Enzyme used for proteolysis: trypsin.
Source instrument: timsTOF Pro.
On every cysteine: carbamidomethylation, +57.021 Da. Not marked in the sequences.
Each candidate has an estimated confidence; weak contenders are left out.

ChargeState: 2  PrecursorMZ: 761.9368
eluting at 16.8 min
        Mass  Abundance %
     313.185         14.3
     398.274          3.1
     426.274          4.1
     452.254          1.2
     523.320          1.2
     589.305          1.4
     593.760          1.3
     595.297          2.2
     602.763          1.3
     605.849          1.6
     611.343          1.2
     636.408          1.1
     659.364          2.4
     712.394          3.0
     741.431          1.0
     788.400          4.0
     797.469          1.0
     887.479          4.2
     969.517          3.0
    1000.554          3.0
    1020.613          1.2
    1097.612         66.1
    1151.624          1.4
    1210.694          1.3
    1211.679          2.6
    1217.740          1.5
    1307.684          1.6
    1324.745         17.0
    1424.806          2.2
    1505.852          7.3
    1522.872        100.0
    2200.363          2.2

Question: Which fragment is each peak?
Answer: b3 = 313.19, a4 = 398.27, b4 = 426.27, b5 = 523.32, y10++ = 605.85, b6 = 636.41, y5 = 659.36, y12++ = 712.39, y6 = 788.40, y7 = 887.48, y8 = 1000.55, b9 = 1020.61, y9 = 1097.61, y10 = 1210.69, y11 = 1324.75, precursor = 1522.87

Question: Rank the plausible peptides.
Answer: VVNLPLVERPVCK, high

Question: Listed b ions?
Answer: b3, b4, b5, b6 and b9.

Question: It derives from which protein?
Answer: Prothrombin (F2, P00735, Bos taurus), residues 528 to 540.